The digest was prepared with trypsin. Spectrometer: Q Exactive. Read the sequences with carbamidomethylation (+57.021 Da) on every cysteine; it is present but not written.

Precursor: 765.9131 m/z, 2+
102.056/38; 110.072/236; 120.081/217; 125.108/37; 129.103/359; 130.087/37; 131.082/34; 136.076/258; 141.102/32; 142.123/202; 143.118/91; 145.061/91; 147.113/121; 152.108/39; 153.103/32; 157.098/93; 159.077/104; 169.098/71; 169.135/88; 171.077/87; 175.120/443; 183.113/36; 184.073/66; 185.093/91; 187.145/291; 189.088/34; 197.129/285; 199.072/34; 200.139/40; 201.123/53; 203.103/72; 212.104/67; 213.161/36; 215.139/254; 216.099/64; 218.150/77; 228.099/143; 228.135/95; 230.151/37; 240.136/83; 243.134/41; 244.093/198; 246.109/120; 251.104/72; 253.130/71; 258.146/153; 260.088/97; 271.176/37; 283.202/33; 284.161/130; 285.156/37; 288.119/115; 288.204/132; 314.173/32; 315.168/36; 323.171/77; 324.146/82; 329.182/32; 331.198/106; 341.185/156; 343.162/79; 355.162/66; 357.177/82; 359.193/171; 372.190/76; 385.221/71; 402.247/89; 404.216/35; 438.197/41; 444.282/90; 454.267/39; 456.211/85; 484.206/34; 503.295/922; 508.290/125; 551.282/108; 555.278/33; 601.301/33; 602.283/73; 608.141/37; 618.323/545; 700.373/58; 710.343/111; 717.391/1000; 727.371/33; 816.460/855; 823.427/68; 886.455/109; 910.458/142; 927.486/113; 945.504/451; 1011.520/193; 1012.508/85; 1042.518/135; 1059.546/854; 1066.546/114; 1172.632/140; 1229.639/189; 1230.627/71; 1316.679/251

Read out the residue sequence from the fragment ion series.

The precursor ion at m/z 765.9131 carries charge 2+, so its neutral mass is 1529.812 Da.

y series, C-terminal residue first, counted from water plus a proton (19.018):
y1 175.120: +156.102 = R
y2 288.204: +113.084 = L/I
y3 402.247: +114.043 = N
y4 503.295: +101.048 = T
y5 618.323: +115.028 = D
y6 717.391: +99.068 = V
y7 816.460: +99.069 = V
y8 945.504: +129.044 = E
y9 1059.546: +114.042 = N
y10 1172.632: +113.086 = L/I
y12 1316.679: +144.047 = a gap, perhaps G + S
Intact peptide (MH+) less the final y ion: 214.14 = a gap, perhaps L/I + T

Here is the b series, read from the N-terminus and starting from a proton (1.007):
b2 215.139: +214.132 = a gap, perhaps L/I + T
b4 359.193: +144.054 = a gap, perhaps G + S

Result: [214.132 Da][144.054 Da]LNEVVDTNLR, incomplete where a mass is shown. L = Leu or Ile.

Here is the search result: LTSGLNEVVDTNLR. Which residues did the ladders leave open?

LT accounts for the 214.132 gap (calc. 214.132).
SG accounts for the 144.054 gap (calc. 144.053).
The whole peptide comes to 1529.805 Da, against 1529.812 measured.

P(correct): 99%
Matched peaks:
102.056: imm(E)
145.061: internal SG
171.077: internal TS-H2O
175.120: y1
187.145: a2
189.088: internal TS
197.129: b2-H2O
200.139: internal LN-CO
215.139: b2
216.099: internal TN
228.099: internal TSG-H2O
228.135: internal LN
240.136: internal SGL-H2O
244.093: internal NE
246.109: internal TSG
258.146: internal SGL
271.176: y2-NH3
284.161: b3-H2O
285.156: internal GLN
288.204: y2
314.173: internal VVD
329.182: internal TNL
331.198: a4
341.185: b4-H2O
343.162: internal NEV
357.177: internal LNE
359.193: b4
372.190: internal SGLN
385.221: y3-NH3
402.247: y3
454.267: b5-H2O
503.295: y4
601.301: y5-NH3
618.323: y5
717.391: y6
816.460: y7
927.486: y8-H2O
945.504: y8
1042.518: y9-NH3
1059.546: y9
1172.632: y10
1316.679: y12